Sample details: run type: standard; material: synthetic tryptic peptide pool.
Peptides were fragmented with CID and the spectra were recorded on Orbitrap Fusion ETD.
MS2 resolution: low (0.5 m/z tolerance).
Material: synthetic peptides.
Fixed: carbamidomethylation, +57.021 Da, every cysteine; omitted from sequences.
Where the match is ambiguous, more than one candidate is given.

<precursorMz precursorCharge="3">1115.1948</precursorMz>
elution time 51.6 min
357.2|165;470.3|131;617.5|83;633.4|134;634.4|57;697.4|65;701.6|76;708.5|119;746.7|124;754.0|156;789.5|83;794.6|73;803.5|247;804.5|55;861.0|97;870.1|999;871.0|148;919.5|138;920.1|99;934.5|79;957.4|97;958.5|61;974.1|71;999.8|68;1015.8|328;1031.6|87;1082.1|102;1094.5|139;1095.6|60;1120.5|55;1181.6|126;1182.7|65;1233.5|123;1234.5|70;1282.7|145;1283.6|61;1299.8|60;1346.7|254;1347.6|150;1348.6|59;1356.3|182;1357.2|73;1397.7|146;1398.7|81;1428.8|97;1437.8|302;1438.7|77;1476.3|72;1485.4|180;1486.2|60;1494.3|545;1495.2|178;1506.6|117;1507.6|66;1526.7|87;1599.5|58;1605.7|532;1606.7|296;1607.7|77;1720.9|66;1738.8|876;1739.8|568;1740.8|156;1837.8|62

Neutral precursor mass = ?
Subtract 1.00728 from the m/z and multiply the result by 3: 3342.563 Da.

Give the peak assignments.
870.1 (y15++), 1738.8 (y15), 1739.8 (y15 13C), 1494.3 (b26++), 1605.7 (b14), 1437.8 (b25++), 1606.7 (b14 13C), 1346.7 (b12), 803.5 (b14++), 1356.3 (b24++), 357.2 (y3), 754.0 (b13++), 1347.6 (b12 13C), 1397.7 (y12), 1282.7 (y11), 1094.5 (y9), 919.5 (y16++), 633.4 (y5), 470.3 (y4), 1181.6 (y10), 746.7 (y6), 1233.5 (b11), 1506.6 (b13), 1082.1 (b19++), 861.0 (y15-H2O++), 957.4 (b9), 1428.8 (b25-H2O++), 1526.7 (y13), 1031.6 (b18++), 617.5 (b11++), 1398.7 (y12 13C), 934.5 (y8), 794.6 (b14-H2O++), 974.1 (b17++), 1234.5 (b11 13C), 999.8 (y17++), 1720.9 (y15-H2O), 1507.6 (b13 13C), 1182.7 (y10 13C), 1837.8 (y16), 1283.6 (y11 13C), 958.5 (b9 13C), 1299.8 (b23++), 1095.6 (y9 13C), 1599.5 (b28++), 634.4 (y5 13C), 1120.5 (b10)

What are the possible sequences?
LGSCSHPAFYLLCVPDEDTSCSTIYLPLK, secure